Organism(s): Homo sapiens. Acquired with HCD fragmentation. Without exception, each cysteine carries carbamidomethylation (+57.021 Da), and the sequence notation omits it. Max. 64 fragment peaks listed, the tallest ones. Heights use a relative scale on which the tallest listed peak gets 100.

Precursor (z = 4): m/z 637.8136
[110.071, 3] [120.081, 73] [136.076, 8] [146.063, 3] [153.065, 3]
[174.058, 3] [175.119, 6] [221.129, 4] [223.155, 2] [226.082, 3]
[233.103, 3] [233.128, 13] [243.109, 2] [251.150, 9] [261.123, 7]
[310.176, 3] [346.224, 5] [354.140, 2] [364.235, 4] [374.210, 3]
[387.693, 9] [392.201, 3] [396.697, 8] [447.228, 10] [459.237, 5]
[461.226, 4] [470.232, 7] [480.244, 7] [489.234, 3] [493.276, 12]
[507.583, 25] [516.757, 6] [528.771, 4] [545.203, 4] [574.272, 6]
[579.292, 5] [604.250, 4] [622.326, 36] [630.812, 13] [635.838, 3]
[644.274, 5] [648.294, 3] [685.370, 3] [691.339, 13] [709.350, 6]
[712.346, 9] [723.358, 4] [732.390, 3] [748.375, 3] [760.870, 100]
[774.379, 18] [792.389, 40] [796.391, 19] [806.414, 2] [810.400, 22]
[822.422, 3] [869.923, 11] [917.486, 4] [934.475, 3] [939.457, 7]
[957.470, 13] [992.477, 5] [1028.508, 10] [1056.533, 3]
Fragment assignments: 175.119 y1 +R, 917.486 y7, 516.757 y8^2 +D, 574.272 y9^2 +D, 630.812 y10^2 +I, 712.346 y11^2 +Y, 760.870 y12^2 +P, 507.583 y12^3, 796.391 y13^2 +A, 869.923 y14^2 +F, 251.150 b2 +HL, 364.235 b3 +L, 493.276 b4 +E, 622.326 b5 +E, 709.350 b6 +S, 810.400 b7 +T, 957.470 b8 +F, 1028.508 b9 +A, 346.224 b3-H2O, 691.339 b6-H2O, 792.389 b7-H2O, 396.697 b7-H2O^2, 939.457 b8-H2O, 470.232 b8-H2O^2, 223.155 a2, 233.128 internal-PY-CO, 261.123 internal-PY, 374.210 internal-PYI, 489.234 internal-PYID, 110.071 imm H, 120.081 imm F, 136.076 imm Y
Assignment: HLLEESTFAPYIDDLSEEQRR [confident, 99%]
Elemental formula: C111H170N30O39
Monoisotopic mass: 2547.2241 Da
Error: +0.5 ppm
Share of listed intensity explained: 78%
Bonds covered: 14 of 20
From protein: Reticulon-1 (RTN1, Q16799)
Protein's organism: Homo sapiens
Neutral mass: 2547.225 Da
Residues whose order the peaks leave open: H1-L2, L15-R20